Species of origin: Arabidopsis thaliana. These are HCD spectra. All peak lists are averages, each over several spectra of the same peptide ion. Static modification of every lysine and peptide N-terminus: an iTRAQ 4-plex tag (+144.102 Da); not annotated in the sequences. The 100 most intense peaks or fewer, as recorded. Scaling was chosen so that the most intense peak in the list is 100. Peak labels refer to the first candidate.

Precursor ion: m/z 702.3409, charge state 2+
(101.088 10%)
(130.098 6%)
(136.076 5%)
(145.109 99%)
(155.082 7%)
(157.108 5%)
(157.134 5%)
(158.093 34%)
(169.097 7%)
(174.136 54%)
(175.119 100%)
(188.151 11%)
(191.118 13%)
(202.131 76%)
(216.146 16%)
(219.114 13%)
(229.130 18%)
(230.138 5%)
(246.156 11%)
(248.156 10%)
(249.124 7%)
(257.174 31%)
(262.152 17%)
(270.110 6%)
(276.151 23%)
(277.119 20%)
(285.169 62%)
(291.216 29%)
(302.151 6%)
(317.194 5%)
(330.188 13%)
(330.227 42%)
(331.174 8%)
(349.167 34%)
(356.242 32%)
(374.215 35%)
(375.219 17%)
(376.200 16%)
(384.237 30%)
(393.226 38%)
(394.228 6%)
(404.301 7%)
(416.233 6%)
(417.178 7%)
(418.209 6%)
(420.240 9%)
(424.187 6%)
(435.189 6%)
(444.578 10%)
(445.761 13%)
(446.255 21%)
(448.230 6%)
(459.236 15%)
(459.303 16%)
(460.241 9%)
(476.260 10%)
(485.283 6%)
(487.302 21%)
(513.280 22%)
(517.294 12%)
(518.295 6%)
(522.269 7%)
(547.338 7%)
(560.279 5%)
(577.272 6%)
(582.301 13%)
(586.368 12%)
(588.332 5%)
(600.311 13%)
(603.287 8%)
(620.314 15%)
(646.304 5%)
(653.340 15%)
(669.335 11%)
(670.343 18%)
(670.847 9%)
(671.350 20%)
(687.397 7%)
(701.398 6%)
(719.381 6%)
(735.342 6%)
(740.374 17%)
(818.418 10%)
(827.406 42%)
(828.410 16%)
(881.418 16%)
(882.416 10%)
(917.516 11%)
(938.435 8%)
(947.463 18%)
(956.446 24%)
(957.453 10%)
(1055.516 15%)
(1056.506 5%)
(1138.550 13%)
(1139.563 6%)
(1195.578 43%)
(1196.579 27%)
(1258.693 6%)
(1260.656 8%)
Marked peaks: 175.12 -> y1 | 246.16 -> y2 | 393.23 -> y3 | 522.27 -> y4 | 669.34 -> y5 | 740.37 -> y6 | 827.41 -> y7 | 956.45 -> y8 | 1055.52 -> y9 | 202.13 -> b1 | 349.17 -> b2 | 448.23 -> b3 | 577.27 -> b4 | 735.34 -> b6 | 157.11 -> y1-H2O | 158.09 -> y1-NH3 | 229.13 -> y2-NH3 | 375.22 -> y3-H2O | 376.20 -> y3-NH3 | 938.44 -> y8-H2O | 1138.55 -> y10-CH4SO | 285.17 -> b2-CH4SO | 384.24 -> b3-CH4SO | 513.28 -> b4-CH4SO | 600.31 -> b5-CH4SO | 646.30 -> b5-H2O | 671.35 -> b6-CH4SO | 818.42 -> b7-CH4SO | 947.46 -> b8-CH4SO | 174.14 -> a1 | 420.24 -> a3 | 670.34 -> precursor-CH4SO²⁺ | 424.19 -> int FEF | 435.19 -> int ESAF | 145.11 -> tag ion | 394.23 -> y3 M+1 | 670.85 -> precursor-CH4SO²⁺ M+1 | 828.41 -> y7 M+1 | 957.45 -> y8 M+1 | 1056.51 -> y9 M+1 | 1139.56 -> y10-CH4SO M+1
Candidate sequences: {"GM[+15.9949]VESAFEFAR": "almost certain, 99%"}
Elemental formula: C59[13C]3H94N15[15N]O19S; Calculated mass: 1402.6673 Da; Bonds covered: 10 of 10; Protein's organism: Arabidopsis thaliana; Order not fixed by the main ion series: none